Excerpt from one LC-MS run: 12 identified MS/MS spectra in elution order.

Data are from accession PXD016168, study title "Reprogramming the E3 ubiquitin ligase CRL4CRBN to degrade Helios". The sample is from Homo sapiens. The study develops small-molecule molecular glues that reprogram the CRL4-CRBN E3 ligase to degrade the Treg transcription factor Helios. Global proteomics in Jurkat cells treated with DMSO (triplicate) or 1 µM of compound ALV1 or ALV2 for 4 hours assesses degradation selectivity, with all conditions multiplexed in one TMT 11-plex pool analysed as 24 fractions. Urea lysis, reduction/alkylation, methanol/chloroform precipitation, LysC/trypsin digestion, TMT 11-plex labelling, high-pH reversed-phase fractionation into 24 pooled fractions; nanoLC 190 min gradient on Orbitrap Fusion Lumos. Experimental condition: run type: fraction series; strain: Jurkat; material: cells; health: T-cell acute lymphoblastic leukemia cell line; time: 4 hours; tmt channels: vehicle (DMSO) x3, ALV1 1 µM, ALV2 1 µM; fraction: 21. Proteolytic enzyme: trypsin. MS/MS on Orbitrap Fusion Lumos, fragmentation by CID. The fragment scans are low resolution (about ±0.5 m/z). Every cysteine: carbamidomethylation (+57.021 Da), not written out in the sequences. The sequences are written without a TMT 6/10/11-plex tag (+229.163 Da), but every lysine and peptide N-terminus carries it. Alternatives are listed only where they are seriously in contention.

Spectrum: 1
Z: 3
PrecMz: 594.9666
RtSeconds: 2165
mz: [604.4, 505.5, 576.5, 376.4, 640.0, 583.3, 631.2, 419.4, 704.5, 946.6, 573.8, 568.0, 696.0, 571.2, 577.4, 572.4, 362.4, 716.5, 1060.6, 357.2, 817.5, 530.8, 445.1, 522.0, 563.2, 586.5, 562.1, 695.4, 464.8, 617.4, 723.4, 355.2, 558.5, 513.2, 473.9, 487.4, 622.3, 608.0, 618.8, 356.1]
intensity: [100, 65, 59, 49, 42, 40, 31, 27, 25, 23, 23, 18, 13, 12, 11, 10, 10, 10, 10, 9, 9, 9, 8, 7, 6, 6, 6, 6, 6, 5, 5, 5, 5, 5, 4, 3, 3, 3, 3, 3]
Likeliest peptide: IEEDTENM[Oxidation]AEK (secure)
Identified fragments:
376.4 → y1
505.5 → y2
576.5 → y3
723.4 → y4
362.4 → y4(2+)
419.4 → y5(2+)
716.5 → b4
817.5 → b5
946.6 → b6
473.9 → b6(2+)
1060.6 → b7
530.8 → b7(2+)
604.4 → b8(2+)
640.0 → b9(2+)
704.5 → b10(2+)
487.4 → y2-18
558.5 → y3-18
464.8 → b6-18(2+)
522.0 → b7-18(2+)
695.4 → b10-18(2+)
577.4 → y3 13C

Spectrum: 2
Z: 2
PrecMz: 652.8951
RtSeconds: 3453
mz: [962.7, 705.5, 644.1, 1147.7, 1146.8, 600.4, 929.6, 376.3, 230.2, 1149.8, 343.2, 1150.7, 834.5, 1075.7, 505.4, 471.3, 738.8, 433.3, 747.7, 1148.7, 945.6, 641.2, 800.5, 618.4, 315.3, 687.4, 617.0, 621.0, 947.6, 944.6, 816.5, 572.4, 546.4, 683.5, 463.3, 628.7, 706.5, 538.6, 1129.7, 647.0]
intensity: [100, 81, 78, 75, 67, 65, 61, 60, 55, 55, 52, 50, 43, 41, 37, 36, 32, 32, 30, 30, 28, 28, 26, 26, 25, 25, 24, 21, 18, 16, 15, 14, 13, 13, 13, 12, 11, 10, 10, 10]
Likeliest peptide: LQESLEK (probable); IQESIEK (outside chance)
The I/L forms fit the peaks equally well.
Identified fragments (top candidate):
376.3 → y1
505.4 → y2
618.4 → y3
705.5 → y4
834.5 → y5
962.7 → y6
343.2 → b1
471.3 → b2
600.4 → b3
687.4 → b4
800.5 → b5
929.6 → b6
816.5 → y5-18
944.6 → y6-18
945.6 → y6-17
315.3 → a1
572.4 → a3
644.1 → parent-18(2+)
706.5 → y4 13C

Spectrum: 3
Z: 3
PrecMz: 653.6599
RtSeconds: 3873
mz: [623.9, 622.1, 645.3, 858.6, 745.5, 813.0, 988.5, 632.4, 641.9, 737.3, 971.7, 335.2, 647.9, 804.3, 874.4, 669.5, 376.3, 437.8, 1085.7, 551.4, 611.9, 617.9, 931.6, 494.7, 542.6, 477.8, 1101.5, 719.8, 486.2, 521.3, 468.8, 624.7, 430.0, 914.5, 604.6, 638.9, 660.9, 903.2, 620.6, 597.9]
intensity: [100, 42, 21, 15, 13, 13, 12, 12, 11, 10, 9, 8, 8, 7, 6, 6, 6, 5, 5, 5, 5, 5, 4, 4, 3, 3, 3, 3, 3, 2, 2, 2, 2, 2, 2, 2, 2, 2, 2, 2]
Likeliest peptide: ECILIINHDTGECR (secure)
Identified fragments:
335.2 → y2
521.3 → y4
737.3 → y6
874.4 → y7
437.8 → y7(2+)
988.5 → y8
494.7 → y8(2+)
1101.5 → y9
551.4 → y9(2+)
632.4 → b3
745.5 → b4
858.6 → b5
971.7 → b6
1085.7 → b7
611.9 → b8(2+)
669.5 → b9(2+)
813.0 → b12(2+)
647.9 → parent-18(3+)

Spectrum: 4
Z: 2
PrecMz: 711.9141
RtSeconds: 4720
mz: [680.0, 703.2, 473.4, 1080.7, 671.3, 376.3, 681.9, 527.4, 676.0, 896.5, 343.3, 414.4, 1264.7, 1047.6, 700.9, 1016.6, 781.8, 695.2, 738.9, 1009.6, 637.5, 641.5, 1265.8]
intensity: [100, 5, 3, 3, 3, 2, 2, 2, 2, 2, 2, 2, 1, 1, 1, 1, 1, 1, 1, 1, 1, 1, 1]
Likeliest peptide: IALNCM[Oxidation]VK (probable)
Identified fragments:
376.3 → y1
1080.7 → y7
343.3 → b1
414.4 → b2
527.4 → b3
641.5 → b4
1047.6 → b7
703.2 → parent-18(2+)

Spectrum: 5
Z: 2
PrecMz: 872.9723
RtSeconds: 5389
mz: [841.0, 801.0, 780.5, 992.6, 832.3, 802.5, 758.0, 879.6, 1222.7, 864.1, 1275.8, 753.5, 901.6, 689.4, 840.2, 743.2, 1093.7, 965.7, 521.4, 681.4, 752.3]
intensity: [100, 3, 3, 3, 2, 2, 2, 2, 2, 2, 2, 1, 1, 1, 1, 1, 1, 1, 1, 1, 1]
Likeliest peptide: YQCVVLTEM[Oxidation]K (probable)
Identified fragments:
753.5 → y4
521.4 → b2
681.4 → b3
780.5 → b4
879.6 → b5
992.6 → b6
1093.7 → b7
1222.7 → b8

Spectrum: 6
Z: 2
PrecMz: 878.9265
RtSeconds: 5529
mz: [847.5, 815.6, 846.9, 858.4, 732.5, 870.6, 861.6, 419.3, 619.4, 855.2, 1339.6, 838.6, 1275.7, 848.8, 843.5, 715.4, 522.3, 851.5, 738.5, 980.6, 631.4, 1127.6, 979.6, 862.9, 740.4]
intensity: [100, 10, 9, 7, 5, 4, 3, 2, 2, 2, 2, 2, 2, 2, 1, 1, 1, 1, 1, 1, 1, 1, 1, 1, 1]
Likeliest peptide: YESELQM[Oxidation]PDIMR (probable)
Identified fragments:
419.3 → y3
631.4 → y5
522.3 → b2
851.5 → b5

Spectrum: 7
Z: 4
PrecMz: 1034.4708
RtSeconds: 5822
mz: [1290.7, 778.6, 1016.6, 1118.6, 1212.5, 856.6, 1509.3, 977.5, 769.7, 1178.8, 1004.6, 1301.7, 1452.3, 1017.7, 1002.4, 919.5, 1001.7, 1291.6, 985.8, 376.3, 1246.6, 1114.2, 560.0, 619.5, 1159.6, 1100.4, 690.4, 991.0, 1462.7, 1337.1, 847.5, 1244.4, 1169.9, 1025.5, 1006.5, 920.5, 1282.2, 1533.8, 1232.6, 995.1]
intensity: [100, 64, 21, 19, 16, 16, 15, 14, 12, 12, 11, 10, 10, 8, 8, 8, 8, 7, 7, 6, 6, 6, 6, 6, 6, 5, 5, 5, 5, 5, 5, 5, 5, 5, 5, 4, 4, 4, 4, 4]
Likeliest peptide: VPTEENEMSSEADMECLNQRPPENPDTDANEK (secure)
Identified fragments:
376.3 → y1
619.5 → y3
690.4 → y4
1118.6 → y8
560.0 → y8(2+)
1232.6 → y9
778.6 → y12(2+)
856.6 → y13(2+)
977.5 → y15(2+)
1114.2 → y17(2+)
1178.8 → y18(2+)
1244.4 → y19(2+)
1301.7 → y20(2+)
1337.1 → y21(2+)
1159.6 → b8
1246.6 → b9
1462.7 → b11
1533.8 → b12
1212.5 → b19(2+)
1290.7 → b20(2+)
1452.3 → b23(2+)
1509.3 → b24(2+)
1004.6 → y7-17

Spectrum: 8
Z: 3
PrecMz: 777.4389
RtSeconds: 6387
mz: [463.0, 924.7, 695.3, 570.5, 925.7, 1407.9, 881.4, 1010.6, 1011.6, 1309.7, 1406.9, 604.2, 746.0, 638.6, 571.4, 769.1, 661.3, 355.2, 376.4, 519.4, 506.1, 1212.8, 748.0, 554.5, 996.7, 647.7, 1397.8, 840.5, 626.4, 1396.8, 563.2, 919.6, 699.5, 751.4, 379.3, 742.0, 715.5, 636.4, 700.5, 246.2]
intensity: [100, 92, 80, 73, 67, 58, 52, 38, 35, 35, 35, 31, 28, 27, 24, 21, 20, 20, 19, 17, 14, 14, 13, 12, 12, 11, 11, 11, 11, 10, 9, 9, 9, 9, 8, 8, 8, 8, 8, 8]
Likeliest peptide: STTPPPAEPVSLPQEPPK (probable)
Identified fragments:
376.4 → y1
570.5 → y3
699.5 → y4
924.7 → y6
463.0 → y6(2+)
563.2 → y8(2+)
661.3 → y10(2+)
1010.6 → b8
506.1 → b8(2+)
554.5 → b9(2+)
604.2 → b10(2+)
647.7 → b11(2+)
1406.9 → b12
881.4 → b15(2+)
638.6 → b11-18(2+)
695.3 → b12-18(2+)
519.4 → b3 or y7(2+)
571.4 → y3 13C
925.7 → y6 13C

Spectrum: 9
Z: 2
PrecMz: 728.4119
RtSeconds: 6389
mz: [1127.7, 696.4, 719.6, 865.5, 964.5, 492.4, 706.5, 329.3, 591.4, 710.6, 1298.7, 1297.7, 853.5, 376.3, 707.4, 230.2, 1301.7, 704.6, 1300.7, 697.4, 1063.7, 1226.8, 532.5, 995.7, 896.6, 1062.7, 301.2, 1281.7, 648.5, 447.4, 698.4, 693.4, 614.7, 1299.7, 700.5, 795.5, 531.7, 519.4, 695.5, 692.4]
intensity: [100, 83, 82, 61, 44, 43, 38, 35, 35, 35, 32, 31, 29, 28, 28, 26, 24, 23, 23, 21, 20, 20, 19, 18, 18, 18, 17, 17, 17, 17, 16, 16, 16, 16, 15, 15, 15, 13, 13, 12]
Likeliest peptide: VYVGFTVNTAR (secure)
Identified fragments:
865.5 → y8
964.5 → y9
1127.7 → y10
329.3 → b1
492.4 → b2
591.4 → b3
648.5 → b4
795.5 → b5
896.6 → b6
995.7 → b7
1281.7 → b10
301.2 → a1
719.6 → parent-18(2+)

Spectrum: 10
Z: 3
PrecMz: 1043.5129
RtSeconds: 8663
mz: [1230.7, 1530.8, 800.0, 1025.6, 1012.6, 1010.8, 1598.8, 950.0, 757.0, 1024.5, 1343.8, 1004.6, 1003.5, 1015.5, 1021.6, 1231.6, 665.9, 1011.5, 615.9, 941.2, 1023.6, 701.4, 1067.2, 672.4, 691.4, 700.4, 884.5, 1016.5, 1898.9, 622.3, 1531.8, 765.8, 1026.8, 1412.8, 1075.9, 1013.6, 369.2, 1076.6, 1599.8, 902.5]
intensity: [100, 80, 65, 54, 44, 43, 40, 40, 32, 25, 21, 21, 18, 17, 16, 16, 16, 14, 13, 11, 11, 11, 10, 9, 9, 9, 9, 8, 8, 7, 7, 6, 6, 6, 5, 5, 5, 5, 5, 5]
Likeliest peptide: DCPVSNINNSSIPSALPEPMTASEAAAR (probable)
Identified fragments:
1004.6 → y10
1230.7 → y12
615.9 → y12(2+)
1343.8 → y13
672.4 → y13(2+)
1598.8 → y16
800.0 → y16(2+)
701.4 → b4
902.5 → b6
1015.5 → b7
622.3 → b9(2+)
665.9 → b10(2+)
1530.8 → b12
1898.9 → b16
950.0 → b16(2+)
941.2 → b16-18(2+)
884.5 → b6-18 or b15-18(2+)
1016.5 → b7 13C
1231.6 → y12 13C
1531.8 → b12 13C
1599.8 → y16 13C

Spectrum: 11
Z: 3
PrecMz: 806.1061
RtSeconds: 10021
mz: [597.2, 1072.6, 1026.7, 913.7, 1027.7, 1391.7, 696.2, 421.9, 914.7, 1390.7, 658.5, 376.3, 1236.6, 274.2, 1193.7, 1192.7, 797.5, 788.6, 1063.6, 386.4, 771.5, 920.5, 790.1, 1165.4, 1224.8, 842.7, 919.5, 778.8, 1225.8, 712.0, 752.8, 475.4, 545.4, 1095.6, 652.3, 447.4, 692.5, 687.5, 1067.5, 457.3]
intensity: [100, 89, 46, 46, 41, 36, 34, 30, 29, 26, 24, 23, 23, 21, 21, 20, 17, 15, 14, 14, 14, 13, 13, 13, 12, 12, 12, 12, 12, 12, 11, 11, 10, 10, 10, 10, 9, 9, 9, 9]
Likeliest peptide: SLDLLAALPTPPHNQTEDVR (secure)
Identified fragments:
274.2 → y2
1095.6 → y9
1192.7 → y10
597.2 → y10(2+)
1390.7 → y12
696.2 → y12(2+)
752.8 → y13(2+)
545.4 → b3
658.5 → b4
771.5 → b5
386.4 → b5(2+)
842.7 → b6
421.9 → b6(2+)
913.7 → b7
1026.7 → b8
1224.8 → b10
778.8 → b13(2+)
1072.6 → b18(2+)
914.7 → b7 13C
1225.8 → b10 13C

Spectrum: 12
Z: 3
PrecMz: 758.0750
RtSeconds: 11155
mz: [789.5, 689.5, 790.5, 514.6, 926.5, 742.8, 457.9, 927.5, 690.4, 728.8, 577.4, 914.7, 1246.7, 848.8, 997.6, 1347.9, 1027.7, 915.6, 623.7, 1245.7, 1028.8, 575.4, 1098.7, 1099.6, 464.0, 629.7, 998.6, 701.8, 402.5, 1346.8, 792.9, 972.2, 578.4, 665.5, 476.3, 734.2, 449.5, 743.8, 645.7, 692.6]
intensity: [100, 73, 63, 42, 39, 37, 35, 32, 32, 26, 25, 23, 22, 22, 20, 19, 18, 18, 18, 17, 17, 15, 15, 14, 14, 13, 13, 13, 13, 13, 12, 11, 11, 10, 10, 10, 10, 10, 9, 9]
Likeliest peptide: FVVNPQIFTAHPDTMLGR (secure)
Identified fragments:
577.4 → y5
789.5 → y7
926.5 → y8
464.0 → y8(2+)
997.6 → y9
1098.7 → y10
1245.7 → y11
623.7 → y11(2+)
792.9 → y14(2+)
575.4 → b3
689.5 → b4
914.7 → b6
457.9 → b6(2+)
1027.7 → b7
514.6 → b7(2+)
1346.8 → b10
742.8 → b11(2+)
848.8 → b13(2+)
629.7 → b9-18(2+)
476.3 → y4 or b2
578.4 → y5 13C
690.4 → b4 13C
790.5 → y7 13C
915.6 → b6 13C
998.6 → y9 13C